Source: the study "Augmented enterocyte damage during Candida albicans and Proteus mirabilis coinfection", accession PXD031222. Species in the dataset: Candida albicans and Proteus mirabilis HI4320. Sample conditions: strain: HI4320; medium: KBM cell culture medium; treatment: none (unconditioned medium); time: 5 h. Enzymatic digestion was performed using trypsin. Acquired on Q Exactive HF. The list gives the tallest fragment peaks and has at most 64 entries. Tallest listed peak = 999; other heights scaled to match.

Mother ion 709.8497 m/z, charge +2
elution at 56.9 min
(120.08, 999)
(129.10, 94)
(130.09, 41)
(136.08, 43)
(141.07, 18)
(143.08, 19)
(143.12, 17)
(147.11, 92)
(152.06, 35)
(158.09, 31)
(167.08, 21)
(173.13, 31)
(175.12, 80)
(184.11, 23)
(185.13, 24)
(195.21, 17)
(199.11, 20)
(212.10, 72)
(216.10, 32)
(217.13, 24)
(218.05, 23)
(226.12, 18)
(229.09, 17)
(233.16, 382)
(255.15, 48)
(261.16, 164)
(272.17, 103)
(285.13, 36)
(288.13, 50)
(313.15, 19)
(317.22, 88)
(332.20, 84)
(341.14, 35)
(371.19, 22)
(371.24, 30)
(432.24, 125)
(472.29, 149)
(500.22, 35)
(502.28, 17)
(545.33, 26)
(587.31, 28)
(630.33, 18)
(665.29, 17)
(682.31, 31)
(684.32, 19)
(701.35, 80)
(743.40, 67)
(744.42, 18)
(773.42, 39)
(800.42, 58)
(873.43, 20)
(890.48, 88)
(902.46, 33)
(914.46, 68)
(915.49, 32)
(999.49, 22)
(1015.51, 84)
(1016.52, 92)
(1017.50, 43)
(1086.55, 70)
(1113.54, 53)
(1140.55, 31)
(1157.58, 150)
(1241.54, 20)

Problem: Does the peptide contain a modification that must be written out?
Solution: Yes, this peptide has deamidation on N10.

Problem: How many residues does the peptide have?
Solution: 13 residues in total.

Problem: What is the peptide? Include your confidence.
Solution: GTFPNENNLN(deam)GLK
Probability: 99%
Alternatives: none

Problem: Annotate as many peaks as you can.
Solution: 120.08 = imm F | 129.10 = y1-H2O+ | 130.09 = y1-NH3+ | 141.07 = b2-H2O+ | 147.11 = y1+ | 288.13 = b3-H2O+ | 317.22 = y3+ | 341.14 = int PNE | 432.24 = y4+ | 500.22 = b5-NH3+ | 545.33 = y5+ | 773.42 = y7+ | 902.46 = y8+ | 999.49 = y9-NH3+ | 1016.52 = y9+ | 1113.54 = y10+